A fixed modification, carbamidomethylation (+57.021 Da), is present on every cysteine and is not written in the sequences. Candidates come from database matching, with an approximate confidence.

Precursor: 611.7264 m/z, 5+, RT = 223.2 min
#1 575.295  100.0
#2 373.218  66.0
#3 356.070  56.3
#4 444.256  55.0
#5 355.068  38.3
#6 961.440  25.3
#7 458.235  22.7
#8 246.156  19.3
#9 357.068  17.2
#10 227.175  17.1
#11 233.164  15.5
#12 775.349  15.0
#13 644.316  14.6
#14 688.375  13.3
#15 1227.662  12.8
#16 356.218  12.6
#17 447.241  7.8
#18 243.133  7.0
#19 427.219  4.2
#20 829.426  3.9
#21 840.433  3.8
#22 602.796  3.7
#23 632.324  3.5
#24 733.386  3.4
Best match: ILEVSATDIENTQLDGKPLTDLLMAPTR, 0.90
Monoisotopic mass: 3053.5955 Da | Explained intensity: 54% | Taxon: Pseudomonas putida | Observed mass: 3053.596 Da
Peak identities: 373.218 -> y3 | 444.256 -> y4 | 575.295 -> y5 | 688.375 -> y6 | 1227.662 -> y11 | 227.175 -> b2 | 356.218 -> b3 | 829.426 -> b8 | 243.133 -> internal LE | 427.219 -> internal PLTD

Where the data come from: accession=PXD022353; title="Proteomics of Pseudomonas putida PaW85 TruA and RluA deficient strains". Material from Pseudomonas putida KT2440 was analysed. The sample: strain: PaW85 (KT2440 isogenic); material: whole cells; genotype: truA deletion; medium: M9 glucose + casamino acids; time: mid-log phase. Cleavage enzyme: trypsin. Instrument used: LTQ Orbitrap XL.